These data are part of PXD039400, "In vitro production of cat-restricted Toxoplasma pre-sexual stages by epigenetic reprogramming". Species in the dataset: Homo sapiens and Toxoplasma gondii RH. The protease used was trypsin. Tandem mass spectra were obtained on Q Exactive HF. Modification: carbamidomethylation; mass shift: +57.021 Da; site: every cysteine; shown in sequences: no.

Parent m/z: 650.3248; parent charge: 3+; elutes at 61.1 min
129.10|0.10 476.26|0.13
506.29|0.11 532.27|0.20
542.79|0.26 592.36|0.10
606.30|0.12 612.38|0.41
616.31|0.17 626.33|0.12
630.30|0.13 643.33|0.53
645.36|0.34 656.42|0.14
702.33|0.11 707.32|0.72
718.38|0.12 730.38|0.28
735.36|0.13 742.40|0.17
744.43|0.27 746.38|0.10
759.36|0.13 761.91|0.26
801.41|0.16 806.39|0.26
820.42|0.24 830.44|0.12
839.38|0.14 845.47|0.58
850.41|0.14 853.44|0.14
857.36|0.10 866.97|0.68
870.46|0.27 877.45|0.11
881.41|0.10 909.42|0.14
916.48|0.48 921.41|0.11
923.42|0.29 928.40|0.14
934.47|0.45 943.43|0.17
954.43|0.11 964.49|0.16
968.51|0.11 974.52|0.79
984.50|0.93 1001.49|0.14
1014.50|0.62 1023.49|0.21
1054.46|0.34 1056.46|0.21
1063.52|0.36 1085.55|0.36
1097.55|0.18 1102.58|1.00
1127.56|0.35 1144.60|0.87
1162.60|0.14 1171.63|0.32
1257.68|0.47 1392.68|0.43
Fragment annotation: 129.10 [y1-H2O] | 532.27 [y10 2+] | 746.38 [y14 2+] | 830.44 [y16 2+] | 850.41 [y17-NH3 2+] | 877.45 [y8] | 916.48 [y9-H2O] | 934.47 [y9] | 1063.52 [y10] | 1144.60 [y11-H2O] | 1162.60 [y11] | 1392.68 [y13]
Possible peptides:
1) MTGPAVTEVEGSAEDKVTK (0.90)
Elemental formula: C81H137N21O32S; Calculated monoisotopic mass: 1947.9459 Da; Intensity explained: 19%; Cleavages seen: 7 of 18; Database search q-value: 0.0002; Protein's organism: Toxoplasma gondii; Precursor neutral mass: 1947.953 Da